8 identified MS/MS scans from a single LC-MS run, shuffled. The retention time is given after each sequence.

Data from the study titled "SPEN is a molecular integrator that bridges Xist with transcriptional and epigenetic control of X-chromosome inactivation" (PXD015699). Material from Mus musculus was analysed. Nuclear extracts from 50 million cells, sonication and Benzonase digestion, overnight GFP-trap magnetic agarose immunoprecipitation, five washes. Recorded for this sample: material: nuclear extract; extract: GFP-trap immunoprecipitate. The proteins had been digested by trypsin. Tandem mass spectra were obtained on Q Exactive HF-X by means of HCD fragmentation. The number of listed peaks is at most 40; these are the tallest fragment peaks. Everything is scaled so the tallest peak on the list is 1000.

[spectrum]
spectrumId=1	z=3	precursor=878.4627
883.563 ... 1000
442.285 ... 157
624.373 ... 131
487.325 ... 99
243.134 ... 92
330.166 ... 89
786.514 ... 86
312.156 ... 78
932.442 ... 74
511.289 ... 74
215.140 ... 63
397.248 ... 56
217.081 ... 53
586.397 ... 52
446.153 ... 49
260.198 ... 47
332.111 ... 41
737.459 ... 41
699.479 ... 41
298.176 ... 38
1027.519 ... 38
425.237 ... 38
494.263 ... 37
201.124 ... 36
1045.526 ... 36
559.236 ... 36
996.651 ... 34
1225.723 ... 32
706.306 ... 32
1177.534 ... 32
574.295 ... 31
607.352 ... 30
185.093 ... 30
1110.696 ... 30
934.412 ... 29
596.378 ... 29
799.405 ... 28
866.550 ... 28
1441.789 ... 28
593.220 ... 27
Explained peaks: 260.198 [y2 +LK] | 487.325 [y4 +NI] | 586.397 [y5 +V] | 699.479 [y6 +L] | 786.514 [y7 +S] | 883.563 [y8 +P] | 442.285 [y8++] | 996.651 [y9 +I] | 1110.696 [y10 +N] | 1225.723 [y11 +D] | 1441.789 [y13 +SE] | 243.134 [b2 +LE] | 330.166 [b3 +S] | 574.295 [b5 +LM] | 932.442 [b9] | 1045.526 [b10 +L] | 312.156 [b3-H2O] | 425.237 [b4-H2O] | 799.405 [b8-H2O] | 1027.519 [b10-H2O] | 215.140 [a2] | 185.093 [internal PS] | 201.124 [internal SL] | 217.081 [internal ES] | 298.176 [internal IPS] | 332.111 [internal SED] | 397.248 [internal PSLV] | 446.153 [internal SEDN] | 511.289 [internal PSLVN] | 624.373 [internal PSLVNI]
Candidate sequences:
#1 LESLMGSVDLFSEDNIPSLVNILK: secure, 99%
Retention time: 106.0 min

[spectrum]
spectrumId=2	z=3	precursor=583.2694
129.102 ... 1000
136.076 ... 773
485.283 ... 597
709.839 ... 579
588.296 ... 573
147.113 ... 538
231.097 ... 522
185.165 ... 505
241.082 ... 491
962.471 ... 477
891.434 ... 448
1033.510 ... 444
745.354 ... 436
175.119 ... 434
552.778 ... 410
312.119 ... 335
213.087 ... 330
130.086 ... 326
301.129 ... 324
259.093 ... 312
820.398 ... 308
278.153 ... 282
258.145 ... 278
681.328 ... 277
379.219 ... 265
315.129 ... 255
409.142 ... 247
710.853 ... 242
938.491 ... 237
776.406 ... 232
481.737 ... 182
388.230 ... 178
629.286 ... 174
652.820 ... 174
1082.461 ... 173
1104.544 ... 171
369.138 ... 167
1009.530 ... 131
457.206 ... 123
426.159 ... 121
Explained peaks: 147.113 [y1 +K] | 278.153 [y2 +M] | 820.398 [y7] | 891.434 [y8 +A] | 962.471 [y9 +A] | 481.737 [y9++] | 1033.510 [y10 +A] | 1104.544 [y11 +A] | 552.778 [y11++] | 588.296 [y12++ +A] | 652.820 [y13++ +E] | 681.328 [y14++ +G] | 709.839 [y15++ +G] | 745.354 [y16++ +A] | 259.093 [b2 +EE] | 129.102 [y1-H2O] | 130.086 [y1-NH3] | 241.082 [b2-H2O] | 312.119 [b3-H2O] | 369.138 [b4-H2O] | 426.159 [b5-H2O] | 231.097 [a2] | 315.129 [internal EAGG]
Candidate sequences:
#1 EEAGGEAAAAAAERGEMK: secure, 99%
Retention time: 32.2 min

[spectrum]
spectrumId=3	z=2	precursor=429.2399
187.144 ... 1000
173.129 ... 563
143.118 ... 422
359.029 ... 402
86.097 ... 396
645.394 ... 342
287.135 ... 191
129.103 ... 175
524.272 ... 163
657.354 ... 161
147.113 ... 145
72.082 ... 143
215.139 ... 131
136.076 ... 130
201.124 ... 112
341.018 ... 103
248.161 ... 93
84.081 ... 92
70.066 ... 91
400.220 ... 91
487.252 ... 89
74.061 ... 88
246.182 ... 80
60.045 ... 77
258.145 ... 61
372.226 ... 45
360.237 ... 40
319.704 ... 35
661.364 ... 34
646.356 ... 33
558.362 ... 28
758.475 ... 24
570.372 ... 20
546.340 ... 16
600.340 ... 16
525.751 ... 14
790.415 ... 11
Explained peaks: 147.113 [y1 +K] | 487.252 [y5] | 600.340 [y6 +L] | 657.354 [y7 +G] | 201.124 [b2 +SL] | 258.145 [b3 +G] | 129.103 [y1-H2O] | 60.045 [a1] | 173.129 [a2] | 70.066 [imm P] | 84.081 [imm K-NH3] | 86.097 [imm L/I]
Candidate sequences:
#1 SLGLGPGEK: probable, 95%
Retention time: 31.2 min

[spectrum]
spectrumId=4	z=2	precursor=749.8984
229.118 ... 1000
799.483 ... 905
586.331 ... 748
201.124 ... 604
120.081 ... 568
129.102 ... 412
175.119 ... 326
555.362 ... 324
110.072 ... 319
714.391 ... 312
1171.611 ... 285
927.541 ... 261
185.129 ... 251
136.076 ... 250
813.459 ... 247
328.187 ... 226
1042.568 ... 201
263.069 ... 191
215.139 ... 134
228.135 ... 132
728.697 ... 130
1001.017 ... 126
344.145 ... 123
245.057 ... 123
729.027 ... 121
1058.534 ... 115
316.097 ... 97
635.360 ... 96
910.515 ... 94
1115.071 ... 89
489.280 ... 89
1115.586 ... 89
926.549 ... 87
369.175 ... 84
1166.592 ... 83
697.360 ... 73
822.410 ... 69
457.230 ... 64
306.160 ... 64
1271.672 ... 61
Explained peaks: 175.119 [y1 +R] | 555.362 [y5] | 799.483 [y7 +PF] | 927.541 [y8 +Q] | 1042.568 [y9 +D] | 1171.611 [y10 +E] | 229.118 [b2 +DL] | 328.187 [b3 +V] | 457.230 [b4 +E] | 910.515 [y8-NH3] | 201.124 [a2] | 344.145 [internal VED] | 120.081 [imm F]
Candidate sequences:
#1 DLVEDQPFPGLLR: secure, 99%
Retention time: 85.0 min

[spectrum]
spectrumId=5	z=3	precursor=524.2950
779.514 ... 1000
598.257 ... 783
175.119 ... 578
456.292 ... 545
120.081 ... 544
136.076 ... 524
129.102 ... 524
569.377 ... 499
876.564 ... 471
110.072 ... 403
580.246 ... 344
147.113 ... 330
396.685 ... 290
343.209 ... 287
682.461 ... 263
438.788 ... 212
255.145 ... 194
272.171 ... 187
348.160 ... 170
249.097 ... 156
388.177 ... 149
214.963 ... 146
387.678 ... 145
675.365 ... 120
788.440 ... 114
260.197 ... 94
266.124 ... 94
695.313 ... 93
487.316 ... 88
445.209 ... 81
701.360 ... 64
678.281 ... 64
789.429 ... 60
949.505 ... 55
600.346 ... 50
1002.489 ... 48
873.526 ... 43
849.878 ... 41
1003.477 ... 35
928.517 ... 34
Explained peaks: 175.119 [y1 +R] | 272.171 [y2 +P] | 343.209 [y3 +A] | 456.292 [y4 +L] | 569.377 [y5 +L] | 682.461 [y6 +L] | 779.514 [y7 +P] | 876.564 [y8 +P] | 438.788 [y8++] | 487.316 [y9++ +P] | 266.124 [b2 +QH] | 598.257 [b6] | 695.313 [b7 +P] | 348.160 [b7++] | 396.685 [b8++ +P] | 445.209 [b9++ +P] | 255.145 [y2-NH3] | 249.097 [b2-NH3] | 580.246 [b6-H2O] | 678.281 [b7-NH3] | 387.678 [b8-H2O++] | 110.072 [imm H]
Candidate sequences:
#1 QHSSTGPPPLLLAPR: secure, 99%
Retention time: 47.1 min

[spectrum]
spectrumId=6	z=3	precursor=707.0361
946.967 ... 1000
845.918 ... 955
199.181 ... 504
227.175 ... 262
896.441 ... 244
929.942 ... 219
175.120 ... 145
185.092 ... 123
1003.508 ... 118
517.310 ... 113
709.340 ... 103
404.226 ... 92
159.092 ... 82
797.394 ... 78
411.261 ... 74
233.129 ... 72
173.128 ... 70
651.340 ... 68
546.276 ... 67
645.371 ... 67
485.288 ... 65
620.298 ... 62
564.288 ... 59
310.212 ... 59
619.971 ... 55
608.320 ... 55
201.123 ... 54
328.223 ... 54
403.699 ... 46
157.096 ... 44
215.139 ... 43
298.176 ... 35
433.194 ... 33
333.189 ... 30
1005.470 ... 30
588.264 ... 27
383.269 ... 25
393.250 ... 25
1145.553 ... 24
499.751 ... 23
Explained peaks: 175.120 [y1 +R] | 333.189 [y3 +AS] | 404.226 [y4 +A] | 517.310 [y5 +L] | 645.371 [y6 +Q] | 651.340 [y11++] | 797.394 [y13++ +YE] | 845.918 [y14++ +P] | 896.441 [y15++ +T] | 946.967 [y16++ +T] | 1003.508 [y17++ +L] | 227.175 [b2 +LL] | 328.223 [b3 +T] | 564.288 [y10-H2O++] | 310.212 [b3-H2O] | 411.261 [b4-H2O] | 199.181 [a2] | 215.139 [internal LT] | 159.092 [imm W]
Candidate sequences:
#1 LLTTPYERQEGWQLAASR: secure, 99%
Retention time: 56.1 min

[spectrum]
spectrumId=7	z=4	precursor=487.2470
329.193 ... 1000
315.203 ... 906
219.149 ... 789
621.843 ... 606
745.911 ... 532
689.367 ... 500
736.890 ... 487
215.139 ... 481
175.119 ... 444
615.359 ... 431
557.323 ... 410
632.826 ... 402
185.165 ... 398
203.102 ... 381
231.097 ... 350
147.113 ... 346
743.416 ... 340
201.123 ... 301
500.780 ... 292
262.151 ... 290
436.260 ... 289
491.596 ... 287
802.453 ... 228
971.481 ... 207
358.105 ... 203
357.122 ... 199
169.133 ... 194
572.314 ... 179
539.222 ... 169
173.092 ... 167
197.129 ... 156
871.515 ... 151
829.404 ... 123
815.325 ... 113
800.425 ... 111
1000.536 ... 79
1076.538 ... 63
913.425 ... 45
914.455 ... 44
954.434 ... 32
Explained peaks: 175.119 [y1 +R] | 329.193 [y3 +PG] | 615.359 [y6 +GTK] | 743.416 [y7 +Q] | 871.515 [y8 +K] | 436.260 [y8++] | 500.780 [y9++ +E] | 557.323 [y10++ +L] | 621.843 [y11++ +E] | 736.890 [y13++ +TE] | 491.596 [y13+++] | 357.122 [b3-H2O] | 358.105 [b3-NH3] | 815.325 [b7-H2O] | 201.123 [internal VT] | 203.102 [internal TE-CO] | 231.097 [internal TE]
Candidate sequences:
#1 QDMVTEELEKQGTKPGR: secure, 99%
Retention time: 38.2 min

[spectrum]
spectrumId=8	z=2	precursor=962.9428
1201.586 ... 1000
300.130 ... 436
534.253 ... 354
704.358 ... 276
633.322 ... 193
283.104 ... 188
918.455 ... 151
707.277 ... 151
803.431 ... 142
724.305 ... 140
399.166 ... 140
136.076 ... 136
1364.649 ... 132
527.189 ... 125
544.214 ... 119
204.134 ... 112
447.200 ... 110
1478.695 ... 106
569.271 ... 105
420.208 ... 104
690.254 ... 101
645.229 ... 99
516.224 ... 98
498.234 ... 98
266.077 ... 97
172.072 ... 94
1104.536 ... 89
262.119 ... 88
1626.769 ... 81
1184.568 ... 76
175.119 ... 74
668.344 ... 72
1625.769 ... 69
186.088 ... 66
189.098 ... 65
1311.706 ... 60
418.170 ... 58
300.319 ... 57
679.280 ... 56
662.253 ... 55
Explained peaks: 204.134 [y2 +GK] | 420.208 [y4 +SE] | 534.253 [y5 +N] | 633.322 [y6 +V] | 704.358 [y7 +A] | 803.431 [y8 +V] | 918.455 [y9 +D] | 1104.536 [y10 +W] | 1201.586 [y11 +P] | 1364.649 [y12 +Y] | 1478.695 [y13 +N] | 1625.769 [y14 +F] | 172.072 [b2 +NG] | 300.130 [b3 +Q] | 447.200 [b4 +F] | 724.305 [b6 +NY] | 1184.568 [y11-NH3] | 283.104 [b3-NH3] | 544.214 [b5-NH3] | 707.277 [b6-NH3] | 186.088 [internal GQ] | 262.119 [internal FN] | 399.166 [internal PWD] | 498.234 [internal PWDV] | 569.271 [internal PWDVA] | 668.344 [internal PWDVAV] | 136.076 [imm Y] | 1626.769 [y14 13C]
Candidate sequences:
#1 NGQFNYPWDVAVNSEGK: secure, 99%
Retention time: 70.7 min